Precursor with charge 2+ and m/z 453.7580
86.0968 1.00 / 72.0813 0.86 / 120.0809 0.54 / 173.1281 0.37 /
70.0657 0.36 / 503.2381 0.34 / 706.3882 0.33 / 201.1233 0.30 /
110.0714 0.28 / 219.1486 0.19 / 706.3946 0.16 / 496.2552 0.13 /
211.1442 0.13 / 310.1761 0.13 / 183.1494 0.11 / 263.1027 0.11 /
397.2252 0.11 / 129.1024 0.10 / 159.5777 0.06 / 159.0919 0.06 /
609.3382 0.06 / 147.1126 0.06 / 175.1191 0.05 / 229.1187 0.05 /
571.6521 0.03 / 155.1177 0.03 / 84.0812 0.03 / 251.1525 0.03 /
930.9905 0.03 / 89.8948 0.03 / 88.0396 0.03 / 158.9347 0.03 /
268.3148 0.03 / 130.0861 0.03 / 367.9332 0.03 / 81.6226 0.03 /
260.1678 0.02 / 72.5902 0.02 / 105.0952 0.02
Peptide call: LSPLWYK
Conf.: 0.99
Mods: none; Calculated mass: 905.5011 Da; Share of listed intensity explained: 50%; Bonds covered: 5 of 6; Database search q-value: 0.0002; Measured neutral mass: 905.501 Da
Peak identities:
147.11: y1
310.18: y2
496.26: y3
609.34: y4
706.39: y5
201.12: b2
129.10: y1-H2O
130.09: y1-NH3
173.13: a2
183.15: internal PL-CO
211.14: internal PL
397.23: internal PLW
70.07: imm P
84.08: imm K-NH3
86.10: imm L/I
159.09: imm W

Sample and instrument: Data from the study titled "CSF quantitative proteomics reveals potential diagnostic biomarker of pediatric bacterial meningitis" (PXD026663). Source organism: Homo sapiens. Sample conditions: material: cerebrospinal fluid. Digestion protease: trypsin. Acquired on Q Exactive. Fragment m/z values are singly charged equivalents where a charge could be assigned, and as recorded otherwise.